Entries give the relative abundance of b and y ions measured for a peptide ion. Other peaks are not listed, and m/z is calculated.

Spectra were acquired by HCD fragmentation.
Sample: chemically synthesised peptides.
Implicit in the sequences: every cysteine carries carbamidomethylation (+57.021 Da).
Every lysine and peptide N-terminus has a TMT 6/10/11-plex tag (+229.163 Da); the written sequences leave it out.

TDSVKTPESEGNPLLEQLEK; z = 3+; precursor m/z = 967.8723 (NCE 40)
331.218|12.00 [b1]
376.276|100.00 [y1]
446.245|29.00 [b2]
495.305|7.00 [b5^2]
505.318|28.00 [y2]
533.277|11.00 [b3]
545.829|15.00 [b6^2]
618.402|23.00 [y3]
632.345|11.00 [b4]
658.877|12.00 [b8^2]
702.393|6.00 [b9^2]
746.461|13.00 [y4]
766.914|16.00 [b10^2]
795.425|12.00 [b11^2]
852.446|45.00 [b12^2]
875.504|27.00 [y5]
988.588|26.00 [y6]
989.603|16.00 [b5]
1090.651|12.00 [b6]
1198.724|14.00 [y8]

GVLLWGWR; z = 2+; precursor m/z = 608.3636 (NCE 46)
175.119|74.02 [y1]
287.192|38.99 [b1]
361.198|7.00 [y2]
386.260|81.01 [b2]
418.220|12.00 [y3]
499.344|100.00 [b3]
604.299|10.00 [y4]
612.428|49.00 [b4]
717.383|6.00 [y5]
798.508|6.00 [b5]
830.467|5.00 [y6]
855.529|7.00 [b6]
929.536|3.00 [y7]

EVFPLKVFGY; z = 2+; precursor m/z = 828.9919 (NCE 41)
182.081|2.00 [y1]
359.213|100.00 [b1]
458.281|79.00 [b2]
586.876|37.01 [b6^2]
605.350|68.99 [b3]
636.410|12.00 [b7^2]
702.402|12.00 [b4]
709.944|4.00 [b8^2]
738.455|2.00 [b9^2]
815.486|17.00 [b5]
842.497|12.00 [y5]
955.581|3.00 [y6]
1052.634|25.00 [y7]
1199.703|7.00 [y8]
1298.771|3.00 [y9]